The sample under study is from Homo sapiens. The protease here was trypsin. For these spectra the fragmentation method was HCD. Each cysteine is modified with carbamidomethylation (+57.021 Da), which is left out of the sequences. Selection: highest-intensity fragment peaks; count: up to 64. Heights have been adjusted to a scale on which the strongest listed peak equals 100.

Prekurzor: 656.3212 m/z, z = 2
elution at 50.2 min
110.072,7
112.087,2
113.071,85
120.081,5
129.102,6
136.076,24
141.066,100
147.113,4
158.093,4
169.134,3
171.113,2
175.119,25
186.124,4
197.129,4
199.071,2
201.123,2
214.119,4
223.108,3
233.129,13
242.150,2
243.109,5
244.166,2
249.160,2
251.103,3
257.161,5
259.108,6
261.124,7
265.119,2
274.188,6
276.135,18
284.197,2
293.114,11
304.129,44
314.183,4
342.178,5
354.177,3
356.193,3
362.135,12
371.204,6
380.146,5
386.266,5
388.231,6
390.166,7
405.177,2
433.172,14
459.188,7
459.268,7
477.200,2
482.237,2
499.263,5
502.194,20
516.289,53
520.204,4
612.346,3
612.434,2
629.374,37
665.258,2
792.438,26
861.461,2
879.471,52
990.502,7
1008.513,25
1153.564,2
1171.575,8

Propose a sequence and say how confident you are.
[Carbamyl]-PYESYIGANVR
Confidence: 0.99

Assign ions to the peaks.
b1 = 141.066, a1 = 113.071, y5 = 516.289, y8 = 879.471, b2 = 304.129, y6 = 629.374, y7 = 792.438, y9 = 1008.513, y1 = 175.119, imm(Y) = 136.076, b4-H2O = 502.194, a2 = 276.135, b3 = 433.172, int(YES-H2O) = 362.135, int(YE) = 293.114, y10 = 1171.575, y4 = 459.268, y9-H2O = 990.502, y3-NH3 = 371.204, y3 = 388.231, y2 = 274.188, int(YES) = 380.146, y2-NH3 = 257.161, int(GAN) = 243.109, y5-NH3 = 499.263, int(GANV) = 342.178, b4 = 520.204, int(NV-CO) = 186.124, int(NV) = 214.119, y1-NH3 = 158.093, int(SY) = 251.103, int(IGAN) = 356.193, int(SY-CO) = 223.108, y6-NH3 = 612.346, y8-H2O = 861.461, int(YE-CO) = 265.119, a3 = 405.177, b5-H2O = 665.258, imm(R-NH3) = 112.087, int(IG) = 171.113, y10-H2O = 1153.564, int(IGA) = 242.150

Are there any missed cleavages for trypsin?
Missed sites: 0.

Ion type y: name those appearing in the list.
y1, y2, y3, y4, y5, y6, y7, y8, y9 and y10.